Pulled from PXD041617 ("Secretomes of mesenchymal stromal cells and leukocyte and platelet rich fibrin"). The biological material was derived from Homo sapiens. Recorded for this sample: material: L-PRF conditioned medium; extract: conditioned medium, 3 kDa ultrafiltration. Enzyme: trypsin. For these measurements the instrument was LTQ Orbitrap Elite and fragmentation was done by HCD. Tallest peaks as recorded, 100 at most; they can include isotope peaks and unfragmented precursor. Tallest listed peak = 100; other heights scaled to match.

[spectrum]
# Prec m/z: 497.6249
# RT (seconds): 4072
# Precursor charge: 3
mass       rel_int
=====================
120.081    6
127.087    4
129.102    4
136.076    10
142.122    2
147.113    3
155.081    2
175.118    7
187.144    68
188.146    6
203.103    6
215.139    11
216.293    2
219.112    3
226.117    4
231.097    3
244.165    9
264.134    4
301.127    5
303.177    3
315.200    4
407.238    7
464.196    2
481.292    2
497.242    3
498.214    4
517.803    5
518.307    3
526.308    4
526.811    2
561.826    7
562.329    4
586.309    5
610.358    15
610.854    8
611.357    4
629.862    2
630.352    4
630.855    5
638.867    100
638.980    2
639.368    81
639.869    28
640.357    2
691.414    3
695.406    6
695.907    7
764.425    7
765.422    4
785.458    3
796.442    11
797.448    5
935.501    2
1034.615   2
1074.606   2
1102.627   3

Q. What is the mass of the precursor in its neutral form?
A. First m/z − 1.00728, then × 3: 1489.853 Da.

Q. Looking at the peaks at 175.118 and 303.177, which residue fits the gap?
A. The gap comes to 128.059. The residue that fits is glutamine (Q), residue mass 128.059.

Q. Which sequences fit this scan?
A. TLGPAVRPLPWQR 99%

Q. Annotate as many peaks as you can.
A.
- 175.118: y1
- 303.177: y2
- 586.309: y4
- 796.442: y6
- 526.308: y8++
- 561.826: y9++
- 610.358: y10++
- 407.238: y10+++
- 638.867: y11++
- 215.139: b2
- 695.406: b7
- 935.501: y7-NH3
- 517.803: y8-NH3++
- 630.352: y11-NH3++
- 187.144: a2
- 244.165: a3
- 127.087: internal GP-CO
- 155.081: internal GP
- 226.117: internal GPA
- 188.146: a2 iso1
- 518.307: y8-NH3++ iso1
- 526.811: y8++ iso1
- 562.329: y9++ iso1
- 610.854: y10++ iso1
- 611.357: y10++ iso2
- 630.855: y11-NH3++ iso1
- 639.368: y11++ iso1
- 639.869: y11++ iso2
- 797.448: y6 iso1